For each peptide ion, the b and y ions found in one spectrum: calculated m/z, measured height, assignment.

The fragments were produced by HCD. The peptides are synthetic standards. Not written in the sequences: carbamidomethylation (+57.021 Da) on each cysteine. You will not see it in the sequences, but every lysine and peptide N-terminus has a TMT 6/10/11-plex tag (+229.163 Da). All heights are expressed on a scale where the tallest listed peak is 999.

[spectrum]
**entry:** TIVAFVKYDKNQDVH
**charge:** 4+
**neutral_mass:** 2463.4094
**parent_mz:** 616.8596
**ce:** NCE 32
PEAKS
[737.431, 999] (b13^3)
[156.077, 589] (y1)
[770.454, 370] (b14^3)
[255.145, 270] (y2)
[748.450, 70] (b9^2)
[609.405, 60] (b7^2)
[761.476, 60] (b5)
[614.407, 50] (b4)
[618.388, 40] (b10^3)
[699.089, 40] (b12^3)
[444.302, 30] (b2)
[485.269, 30] (y6^2)
[543.370, 30] (b3)
[656.403, 30] (b11^3)
[331.218, 20] (b1)
[370.172, 20] (y3)
[690.936, 10] (b8^2)
[802.943, 10] (y9^2)

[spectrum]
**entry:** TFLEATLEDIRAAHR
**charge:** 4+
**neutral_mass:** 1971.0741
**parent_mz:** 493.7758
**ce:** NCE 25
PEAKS
[626.841, 999] (y11^2)
[591.323, 829] (y10^2)
[540.799, 719] (y9^2)
[478.286, 699] (b2)
[484.257, 589] (y8^2)
[362.222, 579] (y6^2)
[720.413, 569] (b4)
[691.363, 390] (y12^2)
[791.450, 190] (b5)
[419.736, 130] (y7^2)
[394.551, 90] (y10^3)
[892.498, 70] (b6)
[175.119, 60] (y1)
[360.868, 50] (y9^3)
[331.218, 40] (b1)
[418.230, 40] (y11^3)
[454.252, 20] (y4)
[305.680, 10] (y5^2)

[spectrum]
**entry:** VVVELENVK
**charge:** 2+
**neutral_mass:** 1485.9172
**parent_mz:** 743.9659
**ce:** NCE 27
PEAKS
[329.239, 999] (b1)
[428.307, 739] (b2)
[376.276, 669] (y1)
[527.375, 400] (b3)
[656.418, 370] (b4)
[589.387, 350] (y3)
[718.430, 230] (y4)
[831.514, 200] (y5)
[1158.693, 190] (y8)
[475.344, 180] (y2)
[769.502, 170] (b5)
[960.556, 170] (y6)
[1059.625, 170] (y7)
[898.545, 130] (b6)
[1111.656, 90] (b8)
[1012.588, 80] (b7)

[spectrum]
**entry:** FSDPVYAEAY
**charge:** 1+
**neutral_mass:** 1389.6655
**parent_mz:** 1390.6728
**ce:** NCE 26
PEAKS
[579.298, 999] (b3)
[1138.562, 450] (b8)
[1209.599, 400] (b9)
[938.482, 360] (b6)
[775.419, 310] (b5)
[1009.519, 310] (b7)
[812.383, 70] (y7)
[377.239, 60] (b1)
[464.271, 40] (b2)
[676.350, 30] (b4)
[616.261, 10] (y5)

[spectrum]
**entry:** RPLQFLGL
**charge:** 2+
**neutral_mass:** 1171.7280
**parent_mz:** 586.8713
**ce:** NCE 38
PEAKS
[436.271, 999] (b5^2)
[492.813, 829] (b6^2)
[521.324, 539] (b7^2)
[362.737, 529] (b4^2)
[189.123, 430] (y2)
[132.102, 290] (y1)
[871.535, 230] (b5)
[386.271, 220] (b1)
[724.467, 180] (b4)
[596.408, 80] (b3)
[984.619, 80] (b6)
[302.207, 70] (y3)
[1041.641, 70] (b7)
[787.471, 40] (y7)

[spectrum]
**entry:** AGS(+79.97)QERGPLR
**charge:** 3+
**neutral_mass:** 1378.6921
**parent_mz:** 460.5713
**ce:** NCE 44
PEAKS
[175.119, 999] (y1)
[442.277, 709] (y4)
[428.243, 350] (y7^2)
[358.229, 290] (b2)
[301.207, 230] (b1)
[385.256, 190] (y3)
[299.693, 160] (y5^2)
[288.203, 100] (y2)
[193.132, 50] (y3^2)
[364.214, 30] (y6^2)
[469.718, 20] (b6^2)
[598.378, 10] (y5)

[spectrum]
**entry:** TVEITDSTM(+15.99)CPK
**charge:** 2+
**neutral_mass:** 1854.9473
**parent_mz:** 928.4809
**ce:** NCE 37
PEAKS
[473.328, 999] (y2)
[559.329, 799] (b3)
[888.488, 500] (b6)
[331.218, 400] (b1)
[430.286, 310] (b2)
[376.276, 290] (y1)
[672.413, 290] (b4)
[633.359, 200] (y3)
[773.461, 110] (b5)
[975.520, 110] (b7)
[1076.567, 90] (b8)
[968.474, 40] (y6)
[780.395, 30] (y4)
[1184.549, 30] (y8)
[1223.603, 20] (b9)
[881.442, 10] (y5)
[1083.501, 10] (y7)

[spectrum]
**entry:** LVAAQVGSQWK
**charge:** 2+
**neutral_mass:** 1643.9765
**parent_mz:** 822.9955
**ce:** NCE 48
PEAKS
[343.254, 999] (b1)
[442.323, 649] (b2)
[513.360, 480] (b3)
[376.276, 290] (y1)
[584.397, 280] (b4)
[712.456, 180] (b5)
[562.355, 150] (y2)
[834.467, 50] (y5)
[777.446, 40] (y4)
[690.414, 30] (y3)
[811.524, 30] (b6)
[868.545, 20] (b7)
[933.536, 20] (y6)

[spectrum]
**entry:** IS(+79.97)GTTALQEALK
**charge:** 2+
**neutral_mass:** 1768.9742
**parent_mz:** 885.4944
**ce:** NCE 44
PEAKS
[376.276, 999] (y1)
[343.254, 589] (b1)
[560.397, 390] (y3)
[489.360, 380] (y2)
[689.440, 250] (y4)
[817.498, 110] (y5)
[1001.619, 100] (y7)
[930.582, 80] (y6)
[1102.667, 40] (y8)
[510.253, 20] (b2)

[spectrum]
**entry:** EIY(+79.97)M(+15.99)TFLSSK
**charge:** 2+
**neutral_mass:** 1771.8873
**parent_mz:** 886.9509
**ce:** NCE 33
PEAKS
[359.213, 999] (b1)
[550.340, 609] (y3)
[472.297, 539] (b2)
[376.276, 440] (y1)
[463.308, 430] (y2)
[663.424, 330] (y4)
[810.492, 320] (y5)
[715.327, 230] (b3)
[911.540, 190] (y6)
[862.362, 70] (b4)
[1110.478, 60] (b6)
[1223.562, 60] (b7)
[963.410, 40] (b5)
[1058.575, 40] (y7)
[1301.605, 40] (y8)
[1414.689, 30] (y9)

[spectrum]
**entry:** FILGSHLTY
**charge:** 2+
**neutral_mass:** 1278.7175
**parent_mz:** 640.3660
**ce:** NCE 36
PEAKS
[747.460, 999] (b5)
[660.428, 310] (b4)
[442.763, 300] (b6^2)
[490.323, 150] (b2)
[603.407, 130] (b3)
[884.519, 100] (b6)
[377.239, 90] (b1)
[283.129, 50] (y2)
[499.305, 40] (b7^2)
[549.829, 40] (b8^2)
[182.081, 30] (y1)
[533.272, 10] (y4)

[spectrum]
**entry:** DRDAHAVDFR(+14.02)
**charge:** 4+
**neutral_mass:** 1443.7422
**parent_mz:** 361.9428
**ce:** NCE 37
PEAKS
[336.203, 999] (y2)
[308.666, 789] (b3^2)
[412.714, 539] (b5^2)
[451.230, 320] (y3)
[189.135, 270] (y1)
[344.185, 220] (b4^2)
[345.197, 80] (b1)
[550.298, 70] (y4)
[251.153, 60] (b2^2)
[275.479, 50] (b5^3)
[448.233, 50] (b6^2)
[687.362, 50] (b4)
[616.325, 30] (b3)
[621.336, 30] (y5)
[501.298, 10] (b2)